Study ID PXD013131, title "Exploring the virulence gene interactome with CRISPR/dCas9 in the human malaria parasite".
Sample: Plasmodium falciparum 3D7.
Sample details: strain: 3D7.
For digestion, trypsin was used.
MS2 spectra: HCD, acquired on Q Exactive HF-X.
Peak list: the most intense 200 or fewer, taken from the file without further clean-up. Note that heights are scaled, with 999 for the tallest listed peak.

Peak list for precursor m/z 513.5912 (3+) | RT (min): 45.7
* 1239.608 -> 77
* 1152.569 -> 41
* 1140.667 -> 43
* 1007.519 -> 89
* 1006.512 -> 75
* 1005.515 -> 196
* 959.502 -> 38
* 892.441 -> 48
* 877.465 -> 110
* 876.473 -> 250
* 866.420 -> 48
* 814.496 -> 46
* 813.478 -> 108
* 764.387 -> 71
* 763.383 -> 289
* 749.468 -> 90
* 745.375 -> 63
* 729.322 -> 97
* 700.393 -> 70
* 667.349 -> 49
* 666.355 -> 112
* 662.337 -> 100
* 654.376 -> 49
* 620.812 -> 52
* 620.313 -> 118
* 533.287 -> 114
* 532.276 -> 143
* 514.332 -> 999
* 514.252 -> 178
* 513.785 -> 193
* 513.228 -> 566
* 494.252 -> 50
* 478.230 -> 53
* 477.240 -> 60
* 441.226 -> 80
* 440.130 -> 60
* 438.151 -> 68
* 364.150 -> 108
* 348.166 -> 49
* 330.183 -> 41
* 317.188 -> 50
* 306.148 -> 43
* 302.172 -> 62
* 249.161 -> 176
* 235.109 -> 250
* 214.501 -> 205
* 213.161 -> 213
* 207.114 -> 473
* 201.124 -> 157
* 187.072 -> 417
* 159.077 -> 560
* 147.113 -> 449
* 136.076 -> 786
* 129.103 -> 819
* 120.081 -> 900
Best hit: GEISFELTEEEKK
Estimated confidence: secure
Competing matches: none in contention
PTMs: none
Formula: C67H107N15O26
Theoretical neutral mass: 1537.7512 Da
Error: +0.4 ppm
Explained intensity: 54%
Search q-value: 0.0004
Taxon: Plasmodium falciparum
Residues whose order the peaks leave open: G1-E2, E10-K12
Interpreted peaks:
* 147.113 = y1
* 533.287 = y4
* 662.337 = y5
* 763.383 = y6
* 876.473 = y7
* 1005.515 = y8
* 1152.569 = y9
* 1239.608 = y10
* 620.313 = y10(2+)
* 187.072 = b2
* 129.103 = y1-H2O
* 745.375 = y6-H2O
* 494.252 = y8-H2O(2+)
* 159.077 = a2
* 201.124 = IS internal
* 207.114 = SF-CO internal
* 235.109 = SF internal
* 364.150 = SFE internal
* 120.081 = immonium F
* 620.812 = y10(2+) M+1
* 764.387 = y6 M+1
* 1006.512 = y8 M+1
* 1007.519 = y8 M+2